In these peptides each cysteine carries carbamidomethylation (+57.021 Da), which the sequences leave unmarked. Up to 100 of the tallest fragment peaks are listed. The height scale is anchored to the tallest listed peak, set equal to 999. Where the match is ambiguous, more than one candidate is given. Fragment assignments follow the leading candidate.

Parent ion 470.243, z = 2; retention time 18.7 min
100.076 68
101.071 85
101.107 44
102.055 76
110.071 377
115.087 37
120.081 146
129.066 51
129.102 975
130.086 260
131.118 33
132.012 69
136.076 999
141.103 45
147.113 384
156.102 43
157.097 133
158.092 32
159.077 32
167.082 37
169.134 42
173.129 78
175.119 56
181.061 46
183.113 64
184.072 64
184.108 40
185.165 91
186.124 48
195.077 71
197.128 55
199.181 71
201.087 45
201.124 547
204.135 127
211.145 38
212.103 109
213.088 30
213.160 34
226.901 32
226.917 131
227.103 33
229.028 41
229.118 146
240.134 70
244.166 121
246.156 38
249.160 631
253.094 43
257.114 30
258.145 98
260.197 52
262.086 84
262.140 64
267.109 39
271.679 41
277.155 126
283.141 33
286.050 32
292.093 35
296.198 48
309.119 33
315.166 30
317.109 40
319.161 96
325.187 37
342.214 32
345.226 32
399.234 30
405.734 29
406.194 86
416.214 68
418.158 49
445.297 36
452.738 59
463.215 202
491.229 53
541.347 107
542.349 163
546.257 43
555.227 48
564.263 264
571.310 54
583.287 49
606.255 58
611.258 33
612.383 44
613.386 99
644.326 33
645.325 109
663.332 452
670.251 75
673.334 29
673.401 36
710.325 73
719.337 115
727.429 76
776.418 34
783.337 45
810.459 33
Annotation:
mz,ion
147.113,y1 +K
262.140,y2 +D
319.161,y3 +G
406.194,y4 +S
463.215,y5 +G
564.263,y6 +T
663.332,y7 +V
776.418,y8 +I
277.155,b2 +YI
129.102,y1-H2O
130.086,y1-NH3
546.257,y6-H2O
645.325,y7-H2O
249.160,a2
240.134,internal-VTG-H2O
258.145,internal-VTG
317.109,internal-GSGD
101.107,immonium K
136.076,immonium Y
Rank 1: YIVTGSGDK [0.99]
Share of listed intensity explained: 47%; Backbone bonds with an ion: 8 of 8

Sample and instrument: Protease: trypsin. Peptides were fragmented with HCD and the spectra were recorded on Orbitrap Exploris 480.